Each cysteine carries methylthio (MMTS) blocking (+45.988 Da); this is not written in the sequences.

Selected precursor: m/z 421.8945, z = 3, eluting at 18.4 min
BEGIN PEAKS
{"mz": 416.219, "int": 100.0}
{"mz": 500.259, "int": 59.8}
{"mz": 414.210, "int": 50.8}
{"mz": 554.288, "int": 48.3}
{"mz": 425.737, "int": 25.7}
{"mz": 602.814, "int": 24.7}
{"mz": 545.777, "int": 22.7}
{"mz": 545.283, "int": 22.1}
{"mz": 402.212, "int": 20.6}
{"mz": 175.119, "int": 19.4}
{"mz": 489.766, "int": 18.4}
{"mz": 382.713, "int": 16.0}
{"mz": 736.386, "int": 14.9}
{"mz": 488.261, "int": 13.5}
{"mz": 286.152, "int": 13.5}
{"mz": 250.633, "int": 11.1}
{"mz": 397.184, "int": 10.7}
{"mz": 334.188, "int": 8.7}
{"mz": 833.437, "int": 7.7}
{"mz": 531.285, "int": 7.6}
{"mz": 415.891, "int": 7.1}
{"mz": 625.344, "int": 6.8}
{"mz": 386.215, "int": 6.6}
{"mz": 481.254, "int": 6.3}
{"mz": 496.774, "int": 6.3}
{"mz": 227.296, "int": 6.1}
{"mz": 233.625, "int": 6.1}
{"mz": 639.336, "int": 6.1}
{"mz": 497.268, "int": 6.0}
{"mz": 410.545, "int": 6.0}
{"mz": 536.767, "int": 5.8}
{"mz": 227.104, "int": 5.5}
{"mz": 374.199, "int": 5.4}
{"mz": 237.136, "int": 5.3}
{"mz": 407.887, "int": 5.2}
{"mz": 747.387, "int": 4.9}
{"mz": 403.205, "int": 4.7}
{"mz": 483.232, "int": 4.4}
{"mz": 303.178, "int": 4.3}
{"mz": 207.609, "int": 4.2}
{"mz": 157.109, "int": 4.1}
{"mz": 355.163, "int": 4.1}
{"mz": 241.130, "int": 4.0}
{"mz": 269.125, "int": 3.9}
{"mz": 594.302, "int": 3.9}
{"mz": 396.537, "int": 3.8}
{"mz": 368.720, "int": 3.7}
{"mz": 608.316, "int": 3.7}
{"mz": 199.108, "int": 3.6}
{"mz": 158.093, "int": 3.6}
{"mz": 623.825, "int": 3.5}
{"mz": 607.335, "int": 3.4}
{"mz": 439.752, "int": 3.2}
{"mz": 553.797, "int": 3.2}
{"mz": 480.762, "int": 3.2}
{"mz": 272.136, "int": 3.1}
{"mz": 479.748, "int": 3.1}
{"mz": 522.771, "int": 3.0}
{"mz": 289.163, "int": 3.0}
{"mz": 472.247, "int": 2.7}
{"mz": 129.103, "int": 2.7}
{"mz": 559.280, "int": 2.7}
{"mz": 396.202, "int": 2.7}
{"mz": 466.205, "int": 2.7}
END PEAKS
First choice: REQPPRPNNR
Confidence: 0.99
Runners-up: -
Modified residues: none | Elemental formula: C51H86N22O16 | Mass error: +1.9 ppm | Backbone bonds with an ion: 8 of 9 | Observed mass: 1262.662 Da
Annotation: {"157.109": "y1-H2O", "158.093": "y1-NH3", "175.119": "y1", "207.609": "b3^2", "250.633": "y4^2", "269.125": "b2-NH3", "272.136": "y2-NH3", "286.152": "b2", "289.163": "y2", "355.163": "internal-EQP", "374.199": "b6-NH3^2", "382.713": "b6^2", "386.215": "a3", "396.202": "b3-H2O", "397.184": "b3-NH3", "403.205": "y3", "414.210": "b3", "415.891": "precursor-H2O^3", "416.219": "precursor-NH3^3", "425.737": "y7^2", "479.748": "b8-NH3^2", "481.254": "y8-NH3^2", "483.232": "y4-NH3", "488.261": "b8^2", "489.766": "y8^2", "500.259": "y4", "536.767": "b9-NH3^2", "545.283": "b9^2", "545.777": "y9-NH3^2", "554.288": "y9^2", "608.316": "b5", "639.336": "y5-NH3", "736.386": "y6-NH3", "747.387": "b6-NH3", "833.437": "y7-NH3"}

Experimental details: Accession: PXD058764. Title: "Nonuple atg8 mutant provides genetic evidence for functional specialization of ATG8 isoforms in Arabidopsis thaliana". The sample under study is from Arabidopsis thaliana. Sample conditions: strain: Col-0; material: seedlings, 7-day-old; extract: streptavidin pull-down of biotinylated proteins, on-bead trypsin digest. Proteins were cut into peptides with trypsin. The instrument in this experiment was Orbitrap Exploris 480; ions were fragmented by HCD.